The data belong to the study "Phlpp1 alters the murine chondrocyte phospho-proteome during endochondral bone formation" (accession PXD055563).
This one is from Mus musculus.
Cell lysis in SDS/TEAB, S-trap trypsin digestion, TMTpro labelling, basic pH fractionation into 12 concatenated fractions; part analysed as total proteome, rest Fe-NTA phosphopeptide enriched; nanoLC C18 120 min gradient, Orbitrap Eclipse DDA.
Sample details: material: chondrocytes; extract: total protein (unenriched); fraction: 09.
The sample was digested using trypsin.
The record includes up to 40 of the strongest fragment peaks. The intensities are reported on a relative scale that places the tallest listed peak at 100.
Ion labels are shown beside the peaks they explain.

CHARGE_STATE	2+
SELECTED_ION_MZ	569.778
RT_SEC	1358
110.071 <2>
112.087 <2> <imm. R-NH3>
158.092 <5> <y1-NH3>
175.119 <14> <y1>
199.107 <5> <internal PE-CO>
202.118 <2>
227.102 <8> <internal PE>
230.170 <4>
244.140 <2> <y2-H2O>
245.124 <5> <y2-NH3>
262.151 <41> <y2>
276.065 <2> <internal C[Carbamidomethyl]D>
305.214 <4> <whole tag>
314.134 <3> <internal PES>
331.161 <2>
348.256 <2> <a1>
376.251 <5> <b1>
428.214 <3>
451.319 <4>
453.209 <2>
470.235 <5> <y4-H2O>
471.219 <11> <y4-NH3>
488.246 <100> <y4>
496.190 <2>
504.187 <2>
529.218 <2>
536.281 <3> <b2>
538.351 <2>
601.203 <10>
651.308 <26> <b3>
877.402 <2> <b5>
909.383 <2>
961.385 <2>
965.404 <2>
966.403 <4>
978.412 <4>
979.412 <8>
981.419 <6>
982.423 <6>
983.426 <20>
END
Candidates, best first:
#1 [TMTpro]-AC[Carbamidomethyl]DPESR [high, 99%]
Elemental formula: C39[13C]7H76N12[15N]2O17S | Theoretical neutral mass: 1137.5409 Da | Backbone bonds with an ion: 5 of 6 | Source protein: DNA (cytosine-5)-methyltransferase 1 (Dnmt1, P13864) | Observed mass: 1137.541 Da | Order not shown by the fragments: P4-E5